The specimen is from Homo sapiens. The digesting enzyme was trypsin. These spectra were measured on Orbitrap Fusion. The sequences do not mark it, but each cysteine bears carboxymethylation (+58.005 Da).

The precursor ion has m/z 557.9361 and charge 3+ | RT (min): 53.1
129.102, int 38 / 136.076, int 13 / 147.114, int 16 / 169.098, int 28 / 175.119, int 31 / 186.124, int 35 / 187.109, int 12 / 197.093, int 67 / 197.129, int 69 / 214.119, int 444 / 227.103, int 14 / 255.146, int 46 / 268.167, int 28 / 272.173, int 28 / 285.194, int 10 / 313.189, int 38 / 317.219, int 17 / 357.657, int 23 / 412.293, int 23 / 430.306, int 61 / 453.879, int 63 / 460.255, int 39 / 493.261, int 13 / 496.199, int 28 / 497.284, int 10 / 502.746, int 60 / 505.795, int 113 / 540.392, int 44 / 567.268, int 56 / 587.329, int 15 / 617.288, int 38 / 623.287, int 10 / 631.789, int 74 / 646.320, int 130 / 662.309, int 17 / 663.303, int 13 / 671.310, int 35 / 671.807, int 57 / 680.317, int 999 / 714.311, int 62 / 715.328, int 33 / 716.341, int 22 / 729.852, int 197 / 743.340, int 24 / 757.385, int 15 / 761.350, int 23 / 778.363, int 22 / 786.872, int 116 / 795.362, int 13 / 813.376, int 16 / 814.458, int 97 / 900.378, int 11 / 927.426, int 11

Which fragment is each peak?
175.119 y1, 186.124 a2, 197.093 b2-NH3, 197.129 internal VP, 214.119 b2, 227.103 internal PE, 255.146 y2-NH3, 272.173 y2, 285.194 a3, 313.189 b3, 453.879 y12 3+, 460.255 y4, 502.746 y9 2+, 567.268 y10 2+, 631.789 y11 2+, 646.320 y6, 671.310 y12-H2O 2+, 671.807 y12-NH3 2+, 680.317 y12 2+, 714.311 internal PEESRN(deam), 729.852 y13 2+, 743.340 y7-H2O, 761.350 y7, 778.363 y14-NH3 2+, 786.872 y14 2+

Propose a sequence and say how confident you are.
VNVPEESRN(deam)GETSPR
Conf.: 99%
Other candidates: nothing close